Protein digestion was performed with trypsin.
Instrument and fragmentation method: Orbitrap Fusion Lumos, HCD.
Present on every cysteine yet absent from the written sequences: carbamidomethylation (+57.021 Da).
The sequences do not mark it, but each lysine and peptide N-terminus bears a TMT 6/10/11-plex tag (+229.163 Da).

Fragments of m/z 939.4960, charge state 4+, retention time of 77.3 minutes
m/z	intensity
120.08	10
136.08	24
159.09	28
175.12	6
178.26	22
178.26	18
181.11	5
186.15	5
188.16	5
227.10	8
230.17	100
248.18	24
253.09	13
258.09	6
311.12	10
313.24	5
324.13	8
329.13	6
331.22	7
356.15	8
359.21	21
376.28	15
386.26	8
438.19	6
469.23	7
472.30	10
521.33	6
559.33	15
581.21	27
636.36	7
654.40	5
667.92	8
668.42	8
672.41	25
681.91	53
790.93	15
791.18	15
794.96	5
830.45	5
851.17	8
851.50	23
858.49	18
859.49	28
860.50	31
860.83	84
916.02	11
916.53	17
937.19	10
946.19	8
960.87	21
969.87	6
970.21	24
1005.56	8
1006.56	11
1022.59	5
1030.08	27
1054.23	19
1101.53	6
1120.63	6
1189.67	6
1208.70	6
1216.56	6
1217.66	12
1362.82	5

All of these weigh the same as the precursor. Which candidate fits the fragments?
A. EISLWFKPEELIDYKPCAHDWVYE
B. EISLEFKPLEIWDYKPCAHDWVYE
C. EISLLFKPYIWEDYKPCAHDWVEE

A, EISLWFKPEELIDYKPCAHDWVYE. Match counts for b and y ions: 16 for A, 9 for B and 4 for C.

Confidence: confident
Peak annotations: 230.17 = cleaved tag, 860.83 = b15+++ iso1, 681.91 = b7++, 860.50 = b15+++, 159.09 = imm W, 859.49 = b10++, 1030.08 = b13++, 581.21 = int PCAHD, 672.41 = b4, 136.08 = imm Y, 359.21 = b1, 858.49 = b5, 916.53 = b11++ iso1, 559.33 = b3, 916.02 = b11++, 472.30 = b2, 120.08 = imm F, 311.12 = y2, 356.15 = int PEE, 1005.56 = b6, 946.19 = b17+++, 324.13 = int AHD, 331.22 = a1, 636.36 = int DYK, 469.23 = int PEEL, 329.13 = int PCA, 969.87 = b18+++, 794.96 = b9++, 654.40 = b4-H2O, 1362.82 = b7